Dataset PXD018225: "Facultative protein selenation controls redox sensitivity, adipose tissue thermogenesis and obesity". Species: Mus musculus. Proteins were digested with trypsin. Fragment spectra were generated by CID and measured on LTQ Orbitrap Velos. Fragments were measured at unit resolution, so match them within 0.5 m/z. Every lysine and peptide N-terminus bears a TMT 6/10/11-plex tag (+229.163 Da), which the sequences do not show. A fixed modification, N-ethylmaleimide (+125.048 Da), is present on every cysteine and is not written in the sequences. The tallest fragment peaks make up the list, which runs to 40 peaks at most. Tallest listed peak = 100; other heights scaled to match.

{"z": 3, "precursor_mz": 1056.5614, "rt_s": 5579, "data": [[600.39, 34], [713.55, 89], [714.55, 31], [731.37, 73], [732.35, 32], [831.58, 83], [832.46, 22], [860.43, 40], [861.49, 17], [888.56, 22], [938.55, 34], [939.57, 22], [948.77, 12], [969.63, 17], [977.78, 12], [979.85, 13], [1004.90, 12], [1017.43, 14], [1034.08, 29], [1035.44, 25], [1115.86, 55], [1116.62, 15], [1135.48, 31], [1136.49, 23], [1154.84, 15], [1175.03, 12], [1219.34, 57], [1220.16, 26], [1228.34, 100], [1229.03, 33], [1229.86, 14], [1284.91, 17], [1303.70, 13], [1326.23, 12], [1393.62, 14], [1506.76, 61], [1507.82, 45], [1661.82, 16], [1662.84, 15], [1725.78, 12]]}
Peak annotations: b4 at 600.39, b5 at 713.55, b5 13C at 714.55, y4 at 731.37, y4 13C at 732.35, y12^2 at 831.58, y5 at 860.43, y5 13C at 861.49, b8 at 938.55, b8 13C at 939.57, b18^2 at 1017.43, y17^2 at 1115.86, y7 at 1135.48, y7 13C at 1136.49, b20^2 at 1154.84, b21^2 at 1219.34, y20^2 at 1228.34, y21^2 at 1284.91, b12 at 1393.62, b13 at 1506.76, b13 13C at 1507.82, y12 at 1661.82, y12 13C at 1662.84
Best hit: VSAILPGAPDNELPSNEVFQEPEEK
Probability: 90%
Chemical formula: C135[13C]8H225N31[15N]2O47
Theoretical neutral mass: 3166.6440 Da
Stretches of unproven order: V1-I4, P6-A8, P9-E12, P14-V18, F19-Q20, P22-K25